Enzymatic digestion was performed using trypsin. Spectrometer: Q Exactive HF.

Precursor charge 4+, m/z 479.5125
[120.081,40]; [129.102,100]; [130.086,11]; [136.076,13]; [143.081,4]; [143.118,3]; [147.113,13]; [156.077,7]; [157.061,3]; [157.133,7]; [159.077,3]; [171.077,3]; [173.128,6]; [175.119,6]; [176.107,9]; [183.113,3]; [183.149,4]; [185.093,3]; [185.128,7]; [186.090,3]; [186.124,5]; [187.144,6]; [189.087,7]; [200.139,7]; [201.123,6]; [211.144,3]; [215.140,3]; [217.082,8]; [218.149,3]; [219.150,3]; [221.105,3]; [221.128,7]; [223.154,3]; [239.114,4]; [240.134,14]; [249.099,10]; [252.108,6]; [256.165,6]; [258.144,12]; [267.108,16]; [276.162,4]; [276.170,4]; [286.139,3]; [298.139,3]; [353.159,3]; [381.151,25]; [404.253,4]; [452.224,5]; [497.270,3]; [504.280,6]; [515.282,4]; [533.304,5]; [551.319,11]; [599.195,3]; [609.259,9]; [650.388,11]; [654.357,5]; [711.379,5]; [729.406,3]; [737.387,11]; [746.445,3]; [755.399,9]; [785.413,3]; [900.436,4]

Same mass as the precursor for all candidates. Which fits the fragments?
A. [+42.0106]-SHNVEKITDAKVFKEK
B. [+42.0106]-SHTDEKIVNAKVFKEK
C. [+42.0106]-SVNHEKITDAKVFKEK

A fits best.

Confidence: 0.99
What each peak is:
* 120.081 = imm. F
* 129.102 = y1-H2O
* 130.086 = y1-NH3
* 147.113 = y1
* 239.114 = a2
* 249.099 = b2-H2O
* 258.144 = y2-H2O
* 267.108 = b2
* 276.162 = y4 2+
* 353.159 = a3
* 381.151 = b3
* 404.253 = y3
* 504.280 = VFKE internal
* 533.304 = y9 2+
* 551.319 = y4
* 609.259 = b5
* 650.388 = y5